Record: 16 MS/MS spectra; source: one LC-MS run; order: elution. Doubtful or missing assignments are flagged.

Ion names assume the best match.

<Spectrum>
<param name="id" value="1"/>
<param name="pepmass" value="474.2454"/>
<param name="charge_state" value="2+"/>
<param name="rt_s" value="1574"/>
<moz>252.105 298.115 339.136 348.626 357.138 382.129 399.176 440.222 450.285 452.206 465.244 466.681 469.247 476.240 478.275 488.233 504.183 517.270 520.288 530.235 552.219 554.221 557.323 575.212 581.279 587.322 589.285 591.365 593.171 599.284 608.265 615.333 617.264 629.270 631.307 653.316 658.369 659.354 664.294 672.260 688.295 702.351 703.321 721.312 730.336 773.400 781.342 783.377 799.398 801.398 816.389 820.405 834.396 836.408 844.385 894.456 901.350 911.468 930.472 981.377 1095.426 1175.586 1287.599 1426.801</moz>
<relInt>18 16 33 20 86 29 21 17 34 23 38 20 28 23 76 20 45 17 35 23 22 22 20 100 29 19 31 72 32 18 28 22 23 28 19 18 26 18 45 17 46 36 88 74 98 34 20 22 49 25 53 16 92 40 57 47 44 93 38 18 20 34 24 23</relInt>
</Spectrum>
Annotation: 357.138: y3; 664.294: y6; 721.312: y7; 834.396: y8; 478.275: b5; 591.365: b6; 730.336: b7; 801.398: b8; 452.206: y4-H2O; 703.321: y7-H2O; 816.389: y8-H2O; 783.377: b8-H2O; 702.351: a7; 465.244: prec-H2O²⁺; 252.105: internal GGH
Proposed peptide: ILGGHLDAK, carrying an aluminium ion in place of three protons (+23.958 Da) at an undetermined site, high

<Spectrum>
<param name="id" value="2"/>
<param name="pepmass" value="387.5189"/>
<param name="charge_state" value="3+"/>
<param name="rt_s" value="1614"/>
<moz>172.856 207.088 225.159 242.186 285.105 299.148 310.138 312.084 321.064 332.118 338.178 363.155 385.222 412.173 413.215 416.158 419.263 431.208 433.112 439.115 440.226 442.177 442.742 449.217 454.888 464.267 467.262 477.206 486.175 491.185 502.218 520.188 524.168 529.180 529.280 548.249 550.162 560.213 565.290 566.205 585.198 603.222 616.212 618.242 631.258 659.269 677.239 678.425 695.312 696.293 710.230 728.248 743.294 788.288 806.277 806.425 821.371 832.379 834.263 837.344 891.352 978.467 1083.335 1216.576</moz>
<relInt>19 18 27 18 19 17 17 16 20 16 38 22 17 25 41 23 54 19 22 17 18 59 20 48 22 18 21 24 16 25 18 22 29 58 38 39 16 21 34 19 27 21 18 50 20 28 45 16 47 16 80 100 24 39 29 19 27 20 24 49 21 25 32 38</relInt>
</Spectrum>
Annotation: -
Proposed peptide: unidentified

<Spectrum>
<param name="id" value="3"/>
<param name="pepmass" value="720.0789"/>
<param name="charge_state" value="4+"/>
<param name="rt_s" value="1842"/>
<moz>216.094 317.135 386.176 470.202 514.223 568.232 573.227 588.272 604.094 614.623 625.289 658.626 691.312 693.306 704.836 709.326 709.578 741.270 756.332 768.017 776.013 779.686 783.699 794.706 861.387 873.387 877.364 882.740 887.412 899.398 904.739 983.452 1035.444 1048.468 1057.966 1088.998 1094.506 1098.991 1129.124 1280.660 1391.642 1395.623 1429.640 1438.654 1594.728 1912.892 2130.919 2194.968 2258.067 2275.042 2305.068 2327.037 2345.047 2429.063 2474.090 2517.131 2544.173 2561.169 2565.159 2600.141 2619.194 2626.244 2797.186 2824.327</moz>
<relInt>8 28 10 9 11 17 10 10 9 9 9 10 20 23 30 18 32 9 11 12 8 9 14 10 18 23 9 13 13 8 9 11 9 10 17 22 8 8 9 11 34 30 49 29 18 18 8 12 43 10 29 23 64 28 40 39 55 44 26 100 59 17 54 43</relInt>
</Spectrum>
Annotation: -
Proposed peptide: no confident match

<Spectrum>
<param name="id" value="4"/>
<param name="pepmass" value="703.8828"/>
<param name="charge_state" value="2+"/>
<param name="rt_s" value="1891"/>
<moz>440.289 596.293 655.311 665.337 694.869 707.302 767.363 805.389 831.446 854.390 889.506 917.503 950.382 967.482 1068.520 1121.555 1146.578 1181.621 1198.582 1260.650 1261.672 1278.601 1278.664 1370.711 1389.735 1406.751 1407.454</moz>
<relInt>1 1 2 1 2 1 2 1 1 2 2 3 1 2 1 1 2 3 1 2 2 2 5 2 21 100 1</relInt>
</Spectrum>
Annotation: 767.363: y6; 854.390: y7; 967.482: y8; 1068.520: y9; 1181.621: y10; 1278.664: y11; 440.289: b4; 917.503: b8; 1260.650: b11; 889.506: a8; 694.869: prec-H2O²⁺; 1406.751: prec
Proposed peptide: KPLTLSNYQTNK, high
Theoretical neutral mass: 1405.7565 Da
Share of listed intensity explained: 76%
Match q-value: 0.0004
Protein match: Cystatin-B (CSTB, P04080)
Organism: Homo sapiens

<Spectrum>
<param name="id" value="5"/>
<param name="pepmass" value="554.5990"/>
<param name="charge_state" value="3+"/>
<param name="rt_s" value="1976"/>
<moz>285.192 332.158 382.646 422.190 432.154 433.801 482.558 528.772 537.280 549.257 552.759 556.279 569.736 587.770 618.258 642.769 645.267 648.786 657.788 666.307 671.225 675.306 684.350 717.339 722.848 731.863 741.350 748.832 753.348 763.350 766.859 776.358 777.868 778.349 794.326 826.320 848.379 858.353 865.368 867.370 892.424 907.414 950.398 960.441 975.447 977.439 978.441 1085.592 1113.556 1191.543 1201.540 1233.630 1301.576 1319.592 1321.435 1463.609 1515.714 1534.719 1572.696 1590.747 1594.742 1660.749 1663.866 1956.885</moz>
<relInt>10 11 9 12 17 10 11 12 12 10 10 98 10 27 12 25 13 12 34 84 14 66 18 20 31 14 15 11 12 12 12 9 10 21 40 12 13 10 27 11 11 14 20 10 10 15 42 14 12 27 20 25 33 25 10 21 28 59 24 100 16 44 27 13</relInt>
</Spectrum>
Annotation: 556.279: y6; 684.350: y7; 552.759: y11²⁺; 1191.543: y12; 675.306: y14²⁺; 1590.747: y17; 865.368: b10; 978.441: b11; 666.307: y14-H2O²⁺; 722.848: y15-H2O²⁺; 1515.714: y16-H2O; 960.441: b11-H2O
Proposed peptide: AGAISASGPELQGAGHSK with an aluminium ion in place of three protons (+23.958 Da); the site is not settled, low

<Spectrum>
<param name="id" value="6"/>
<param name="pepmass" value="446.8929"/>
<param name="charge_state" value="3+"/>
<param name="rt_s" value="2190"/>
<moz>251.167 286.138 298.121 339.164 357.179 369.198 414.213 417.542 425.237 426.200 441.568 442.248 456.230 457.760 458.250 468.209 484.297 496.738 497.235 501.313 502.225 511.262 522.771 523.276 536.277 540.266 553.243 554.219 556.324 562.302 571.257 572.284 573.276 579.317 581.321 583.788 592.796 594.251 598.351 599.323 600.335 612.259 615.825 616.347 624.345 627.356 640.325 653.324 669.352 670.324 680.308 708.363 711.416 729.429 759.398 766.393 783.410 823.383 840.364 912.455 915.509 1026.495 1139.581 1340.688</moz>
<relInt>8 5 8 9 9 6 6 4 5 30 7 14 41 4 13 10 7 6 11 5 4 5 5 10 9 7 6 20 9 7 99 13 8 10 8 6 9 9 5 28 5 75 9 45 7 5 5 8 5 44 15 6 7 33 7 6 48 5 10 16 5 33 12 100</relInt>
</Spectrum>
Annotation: 369.198: y3; 456.230: y4; 571.257: y5; 670.324: y6; 783.410: y7; 912.455: y8; 1026.495: y9; 1139.581: y10; 669.352: b6; 553.243: y5-H2O; 766.393: y7-NH3; 339.164: internal LNE-H2O; 357.179: internal LNE
Proposed peptide: AQLNELVN(deam)SHGR, very high
Theoretical neutral mass: 1337.6688 Da
Share of listed intensity explained: 34%
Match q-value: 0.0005
Protein match: Envoplakin (EVPL, Q92817)
Organism: Homo sapiens

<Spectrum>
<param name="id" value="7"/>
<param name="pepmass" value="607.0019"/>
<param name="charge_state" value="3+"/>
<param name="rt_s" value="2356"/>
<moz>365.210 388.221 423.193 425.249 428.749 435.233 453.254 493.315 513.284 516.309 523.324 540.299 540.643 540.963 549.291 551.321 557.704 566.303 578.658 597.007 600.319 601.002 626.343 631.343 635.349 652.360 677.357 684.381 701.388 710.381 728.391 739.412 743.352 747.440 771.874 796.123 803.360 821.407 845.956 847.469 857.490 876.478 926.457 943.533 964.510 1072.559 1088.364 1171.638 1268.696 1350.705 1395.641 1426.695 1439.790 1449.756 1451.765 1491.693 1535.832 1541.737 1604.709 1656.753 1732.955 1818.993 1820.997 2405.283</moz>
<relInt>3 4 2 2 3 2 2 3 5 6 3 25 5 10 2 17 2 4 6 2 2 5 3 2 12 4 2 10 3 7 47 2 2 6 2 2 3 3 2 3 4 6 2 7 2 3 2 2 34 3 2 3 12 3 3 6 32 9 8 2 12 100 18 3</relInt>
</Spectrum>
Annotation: 388.221: y4; 516.309: y5; 631.343: y6; 728.391: y7; 428.749: y8²⁺; 943.533: y9; 1072.559: y10; 1171.638: y11; 1268.696: y12; 684.381: y13²⁺; 1535.832: y15; 540.299: y16³⁺; 551.321: b6; 747.440: b8; 876.478: b9; 652.360: b13²⁺; 710.381: y7-H2O; 626.343: y12-NH3²⁺; 1350.705: y13-NH3; 857.490: y17-H2O²⁺; 523.324: a6; 601.002: prec-H2O³⁺; 1818.993: prec
Proposed peptide: SLT(-h2o)PAVPVESKPDKPSGK, low; or S(-h2o)LTPAVPVESKPDKPSGK, very low
Same sequence; the site is what is uncertain.
Protein match: Calpastatin (CAST, P20810)
Organism: Homo sapiens

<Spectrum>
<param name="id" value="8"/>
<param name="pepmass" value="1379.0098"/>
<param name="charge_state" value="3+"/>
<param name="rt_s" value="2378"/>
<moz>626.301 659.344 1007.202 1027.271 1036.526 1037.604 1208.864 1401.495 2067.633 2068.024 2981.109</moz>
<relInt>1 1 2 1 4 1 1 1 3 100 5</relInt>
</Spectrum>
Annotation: 659.344: y6-CH4SO; 2068.024: prec²⁺
Proposed peptide: IGEFLSNQQPYPQFMATVVYKVFQTLHSTGQSSM(ox)VR, very low; or IGEFLSNQQPYPQFM(ox)ATVVYKVFQTLHSTGQSSMVR, very low
Same sequence; the site is what is uncertain.

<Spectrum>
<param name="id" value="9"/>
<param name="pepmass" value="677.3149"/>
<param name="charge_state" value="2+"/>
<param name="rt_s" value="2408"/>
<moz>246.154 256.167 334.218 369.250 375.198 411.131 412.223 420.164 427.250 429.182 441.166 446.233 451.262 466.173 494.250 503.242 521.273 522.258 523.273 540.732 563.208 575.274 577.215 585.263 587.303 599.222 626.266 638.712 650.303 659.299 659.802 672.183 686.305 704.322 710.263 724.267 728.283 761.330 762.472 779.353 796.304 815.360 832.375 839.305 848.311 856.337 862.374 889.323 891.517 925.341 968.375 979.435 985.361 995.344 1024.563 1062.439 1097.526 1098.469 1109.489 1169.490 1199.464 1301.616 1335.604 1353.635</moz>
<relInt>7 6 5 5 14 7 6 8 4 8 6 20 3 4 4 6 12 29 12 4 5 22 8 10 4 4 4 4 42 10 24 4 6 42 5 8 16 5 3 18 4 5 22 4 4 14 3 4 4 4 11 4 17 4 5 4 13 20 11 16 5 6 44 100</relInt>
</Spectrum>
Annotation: 246.154: y2; 375.198: y3; 446.233: y4; 575.274: y5; 704.322: y6; 832.375: y7; 985.361: y8; 1098.469: y9; 1169.490: y10; 585.263: y10²⁺; 256.167: b3; 369.250: b4; 522.258: b5; 650.303: b6; 779.353: b7; 979.435: b9; 686.305: y6-H2O; 815.360: y7-NH3; 540.732: y9-H2O²⁺; 761.330: b7-H2O
Proposed peptide: LAALEQEEAEAR, carrying an aluminium ion in place of three protons (+23.958 Da) at an undetermined site, high
Protein match: Periplakin (PPL, O60437)
Organism: Homo sapiens

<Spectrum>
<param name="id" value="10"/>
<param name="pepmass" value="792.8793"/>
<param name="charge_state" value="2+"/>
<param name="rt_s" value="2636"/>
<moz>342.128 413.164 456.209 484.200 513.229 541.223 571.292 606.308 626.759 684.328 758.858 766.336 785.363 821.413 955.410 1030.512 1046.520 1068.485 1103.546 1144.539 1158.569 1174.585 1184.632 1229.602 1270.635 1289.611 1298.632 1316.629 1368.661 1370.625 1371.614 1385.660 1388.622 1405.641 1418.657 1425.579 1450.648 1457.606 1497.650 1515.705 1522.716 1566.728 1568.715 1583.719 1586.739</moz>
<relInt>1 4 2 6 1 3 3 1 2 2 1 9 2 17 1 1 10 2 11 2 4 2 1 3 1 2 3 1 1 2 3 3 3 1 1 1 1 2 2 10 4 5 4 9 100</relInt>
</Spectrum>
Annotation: 955.410: y8; 1068.485: y9; 1370.625: y12; 1030.512: b9; 1158.569: b10; 1229.602: b11; 1316.629: b12; 606.308: b11-H2O²⁺; 1298.632: b12-H2O; 1385.660: b13-H2O
Proposed peptide: TLTNSLDREQASSY, high
Theoretical neutral mass: 1583.7427 Da
Share of listed intensity explained: 9%
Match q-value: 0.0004
Protein match: Desmoglein-3 (DSG3, P32926)
Organism: Homo sapiens

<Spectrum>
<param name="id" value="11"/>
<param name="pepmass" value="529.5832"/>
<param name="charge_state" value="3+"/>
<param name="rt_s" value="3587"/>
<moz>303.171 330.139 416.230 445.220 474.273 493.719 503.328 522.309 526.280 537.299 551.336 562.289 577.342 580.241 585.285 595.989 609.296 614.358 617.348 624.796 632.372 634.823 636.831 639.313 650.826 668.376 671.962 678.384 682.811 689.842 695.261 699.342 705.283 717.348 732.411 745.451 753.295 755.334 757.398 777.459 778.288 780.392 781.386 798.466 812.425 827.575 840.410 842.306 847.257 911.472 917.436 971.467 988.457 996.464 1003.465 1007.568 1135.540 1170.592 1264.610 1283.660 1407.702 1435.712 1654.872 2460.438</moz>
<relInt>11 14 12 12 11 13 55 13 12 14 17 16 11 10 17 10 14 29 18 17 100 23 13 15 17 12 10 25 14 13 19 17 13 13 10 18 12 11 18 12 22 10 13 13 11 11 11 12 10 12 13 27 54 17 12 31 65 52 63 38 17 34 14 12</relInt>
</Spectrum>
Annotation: 503.328: y4; 632.372: y5; 745.451: y6; 1170.592: y9; 580.241: b5; 695.261: b6; 842.306: b7; 614.358: y5-H2O; 1435.712: y12-CH4SO
Proposed peptide: SYS(-h2o)PYDM(ox)LESIRK, low; or S(-h2o)YSPYDM(ox)LESIRK, low; or SYSPYD(-h2o)M(ox)LESIRK, very low
Same sequence; the site is what is uncertain.

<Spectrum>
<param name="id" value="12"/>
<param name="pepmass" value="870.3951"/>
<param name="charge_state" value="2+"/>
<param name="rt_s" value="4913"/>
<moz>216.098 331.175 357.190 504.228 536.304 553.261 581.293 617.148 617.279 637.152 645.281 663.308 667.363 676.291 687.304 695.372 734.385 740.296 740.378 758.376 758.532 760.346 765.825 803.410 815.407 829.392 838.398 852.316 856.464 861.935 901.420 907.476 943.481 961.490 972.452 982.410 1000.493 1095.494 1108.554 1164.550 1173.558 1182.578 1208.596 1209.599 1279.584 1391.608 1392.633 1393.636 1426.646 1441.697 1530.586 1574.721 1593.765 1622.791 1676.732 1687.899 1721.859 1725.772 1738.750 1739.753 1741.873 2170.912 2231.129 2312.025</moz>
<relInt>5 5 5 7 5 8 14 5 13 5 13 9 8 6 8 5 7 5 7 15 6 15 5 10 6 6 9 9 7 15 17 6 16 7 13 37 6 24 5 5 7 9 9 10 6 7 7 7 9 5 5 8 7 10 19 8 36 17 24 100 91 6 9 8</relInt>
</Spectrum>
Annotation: -
Proposed peptide: unidentified

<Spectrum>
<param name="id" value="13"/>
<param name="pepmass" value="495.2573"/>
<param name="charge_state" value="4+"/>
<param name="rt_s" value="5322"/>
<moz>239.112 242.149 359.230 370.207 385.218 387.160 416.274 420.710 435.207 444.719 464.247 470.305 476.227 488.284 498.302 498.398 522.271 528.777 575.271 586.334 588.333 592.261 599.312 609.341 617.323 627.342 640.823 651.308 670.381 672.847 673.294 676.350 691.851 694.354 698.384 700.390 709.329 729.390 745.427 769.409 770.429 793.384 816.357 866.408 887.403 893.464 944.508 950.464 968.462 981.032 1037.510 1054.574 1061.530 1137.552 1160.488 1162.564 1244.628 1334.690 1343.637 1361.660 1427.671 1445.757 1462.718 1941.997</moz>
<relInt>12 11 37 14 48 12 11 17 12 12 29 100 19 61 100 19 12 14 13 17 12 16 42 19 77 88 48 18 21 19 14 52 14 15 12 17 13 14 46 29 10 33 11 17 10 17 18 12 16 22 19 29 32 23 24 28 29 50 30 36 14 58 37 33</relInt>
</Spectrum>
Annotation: -
Proposed peptide: no peptide assigned

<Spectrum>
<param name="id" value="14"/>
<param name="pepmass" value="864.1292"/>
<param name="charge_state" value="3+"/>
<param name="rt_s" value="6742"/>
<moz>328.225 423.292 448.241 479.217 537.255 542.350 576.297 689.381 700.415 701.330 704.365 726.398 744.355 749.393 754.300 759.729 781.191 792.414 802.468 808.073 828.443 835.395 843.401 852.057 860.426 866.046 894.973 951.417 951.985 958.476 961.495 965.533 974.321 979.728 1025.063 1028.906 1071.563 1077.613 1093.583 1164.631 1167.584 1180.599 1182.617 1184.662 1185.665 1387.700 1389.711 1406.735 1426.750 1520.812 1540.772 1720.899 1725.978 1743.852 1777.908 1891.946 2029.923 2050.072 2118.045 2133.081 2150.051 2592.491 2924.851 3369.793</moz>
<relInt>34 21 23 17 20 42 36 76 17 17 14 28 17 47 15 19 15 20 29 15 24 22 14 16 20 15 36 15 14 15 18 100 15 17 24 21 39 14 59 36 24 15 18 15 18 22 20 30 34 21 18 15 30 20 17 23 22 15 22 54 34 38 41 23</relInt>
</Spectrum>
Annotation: 448.241: y4; 576.297: y5; 689.381: y6; 802.468: y7; 965.533: y8; 1093.583: y9; 1164.631: y10; 1406.735: y12; 2150.051: y19; 1182.617: y21²⁺; 328.225: b3; 542.350: b5; 700.415: b7; 1071.563: b10; 1184.662: b11; 1426.750: b13; 1389.711: y12-NH3; 2133.081: y19-NH3; 423.292: b4-H2O; 1185.665: b11+i
Proposed peptide: IITITGTQDQIQNAQYLLQN(deam)SVK, high
Theoretical neutral mass: 2589.3650 Da
Share of listed intensity explained: 45%
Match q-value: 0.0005
Protein match: Heterogeneous nuclear ribonucleoprotein K (HNRNPK, P61978)
Organism: Homo sapiens

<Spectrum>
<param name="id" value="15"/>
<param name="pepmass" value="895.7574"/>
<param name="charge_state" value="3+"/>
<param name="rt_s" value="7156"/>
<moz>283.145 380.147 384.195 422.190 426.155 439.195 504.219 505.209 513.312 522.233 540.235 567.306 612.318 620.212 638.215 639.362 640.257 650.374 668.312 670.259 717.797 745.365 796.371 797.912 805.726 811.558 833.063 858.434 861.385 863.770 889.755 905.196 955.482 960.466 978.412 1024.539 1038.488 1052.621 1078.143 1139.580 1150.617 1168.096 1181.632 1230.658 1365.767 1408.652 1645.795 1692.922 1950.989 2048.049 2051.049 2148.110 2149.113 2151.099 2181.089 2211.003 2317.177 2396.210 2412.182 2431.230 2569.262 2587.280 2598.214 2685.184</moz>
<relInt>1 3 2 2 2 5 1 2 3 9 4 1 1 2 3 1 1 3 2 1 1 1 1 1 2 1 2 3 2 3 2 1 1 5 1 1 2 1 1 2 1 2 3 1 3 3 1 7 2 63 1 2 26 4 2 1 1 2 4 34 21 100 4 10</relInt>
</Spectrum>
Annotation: 513.312: y5; 650.374: y6; 1052.621: y10; 1181.632: y11; 1365.767: y13; 1692.922: y17; 1950.989: y19; 2048.049: y20; 1024.539: y20²⁺; 2149.113: y21; 2431.230: y24; 2598.214: y25; 638.215: b6; 2317.177: y23-NH3; 439.195: b5-H3PO4; 540.235: b6-H3PO4; 620.212: b6-H2O; 889.755: prec-H2O³⁺
Proposed peptide: SS(ph)PGQTPEEGAQALAEFAALHGPALR, low; or S(ph)SPGQTPEEGAQALAEFAALHGPALR, very low
Same sequence; the site is what is uncertain.
Protein match: Tubulin--tyrosine ligase-like protein 12 (TTLL12, Q14166)
Organism: Homo sapiens

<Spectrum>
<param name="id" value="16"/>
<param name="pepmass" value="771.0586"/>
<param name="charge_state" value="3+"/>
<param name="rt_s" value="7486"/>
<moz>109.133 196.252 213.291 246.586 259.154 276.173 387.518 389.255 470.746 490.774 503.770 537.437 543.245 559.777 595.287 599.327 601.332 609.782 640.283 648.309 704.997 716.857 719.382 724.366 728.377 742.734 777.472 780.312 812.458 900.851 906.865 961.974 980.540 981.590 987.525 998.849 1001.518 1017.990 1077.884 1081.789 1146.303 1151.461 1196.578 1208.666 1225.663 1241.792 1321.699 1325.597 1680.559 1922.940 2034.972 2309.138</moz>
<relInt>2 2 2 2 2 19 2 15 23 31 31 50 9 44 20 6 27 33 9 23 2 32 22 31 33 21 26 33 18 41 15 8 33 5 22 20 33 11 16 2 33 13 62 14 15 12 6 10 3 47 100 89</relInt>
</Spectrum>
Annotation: -
Proposed peptide: unassigned

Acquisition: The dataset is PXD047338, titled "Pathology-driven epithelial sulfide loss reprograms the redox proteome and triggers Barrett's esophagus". Sample origin: Homo sapiens. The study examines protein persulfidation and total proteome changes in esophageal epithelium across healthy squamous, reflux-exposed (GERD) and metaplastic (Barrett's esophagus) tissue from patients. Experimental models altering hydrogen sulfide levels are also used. Experimental condition: material: esophageal biopsy. Cleavage enzyme: trypsin. Instrument = timsTOF Pro 2.